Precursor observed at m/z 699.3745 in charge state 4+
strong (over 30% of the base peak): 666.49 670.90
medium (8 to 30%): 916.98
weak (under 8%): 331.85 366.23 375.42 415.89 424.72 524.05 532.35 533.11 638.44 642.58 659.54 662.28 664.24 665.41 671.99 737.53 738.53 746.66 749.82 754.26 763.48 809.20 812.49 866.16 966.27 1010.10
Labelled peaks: 638.44: b12++, 809.20: y14++, 866.16: y15++, 916.98: y16++
Proposed peptide: DPRTIGHSVTNPDDTIAELKKIFNI
Assignment confidence: high
PTMs: none; Molecular formula: C123H200N34O40; Calculated monoisotopic mass: 2793.4661 Da; Bonds covered: 4 of 24; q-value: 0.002; From protein: Phosphomannomutase (pmm1, Q9UTJ2); Residues: 233-257; Organism: Schizosaccharomyces pombe; Neutral mass: 2793.469 Da; Residues whose order the peaks leave open: D1-V9, D13-I25

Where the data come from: Organism of origin: Schizosaccharomyces pombe OY26. The sample: strain: oy26; material: whole cell lysate; extract: in-gel digest with AspN. The protease here was Asp-N. Spectra were acquired by CID fragmentation; the instrument was LTQ Orbitrap Elite. Low-resolution MS/MS; allow 0.5 m/z on fragment masses.